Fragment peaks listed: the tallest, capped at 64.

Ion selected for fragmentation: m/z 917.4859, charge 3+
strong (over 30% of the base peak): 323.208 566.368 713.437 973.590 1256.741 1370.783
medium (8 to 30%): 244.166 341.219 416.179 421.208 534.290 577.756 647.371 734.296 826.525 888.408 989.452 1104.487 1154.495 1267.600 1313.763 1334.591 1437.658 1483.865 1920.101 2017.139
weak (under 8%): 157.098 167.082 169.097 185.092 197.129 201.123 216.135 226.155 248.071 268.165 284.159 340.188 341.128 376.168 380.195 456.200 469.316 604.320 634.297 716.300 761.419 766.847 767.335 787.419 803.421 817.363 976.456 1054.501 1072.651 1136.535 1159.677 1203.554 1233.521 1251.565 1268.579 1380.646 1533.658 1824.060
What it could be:
  C(+57.02)SKPTC(+57.02)PPPELLGGPSVFIFPPKPK | 0.98
Modified residues: carbamidomethylation on C1 and carbamidomethylation on C6; Elemental formula: C128H200N30O33S2; Error: +0.8 ppm; Explained intensity: 74%; Cleavages seen: 17 of 24; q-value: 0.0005; Order taken from the database: C1-S2, P4-C6, P8-E10, P22-K23, P24-K25
Explained peaks:
mz,ion
244.166,y2
469.316,y4
566.368,y5
713.437,y6
826.525,y7
973.590,y8
1072.651,y9
1159.677,y10
1256.741,y11
1313.763,y12
1370.783,y13
1483.865,y14
1920.101,y18
2017.139,y19
248.071,b2
376.168,b3
734.296,b6
416.179,b7^2+
1154.495,b10
577.756,b10^2+
1267.600,b11
634.297,b11^2+
1380.646,b12
226.155,y2-H2O
456.200,b4-NH3
716.300,b6-H2O
157.098,int. PS-CO
167.082,int. PS-H2O
185.092,int. PS
216.135,int. SK
284.159,int. PSV
323.208,int. PPK
340.188,int. PEL
341.219,int. LLGG
421.208,int. PPPE
534.290,int. PPPEL

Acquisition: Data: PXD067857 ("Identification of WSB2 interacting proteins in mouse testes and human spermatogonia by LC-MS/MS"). Organisms in this study: Homo sapiens and Mus musculus. Recorded for this sample: material: spermatogonia cell line lysate; treatment: anti-WSB2 pull-down. Proteins were cut into peptides with trypsin. Source instrument: Orbitrap Fusion Lumos. These are deconvoluted peaks, so an ion of higher charge, the precursor included, can appear at its 1+ m/z.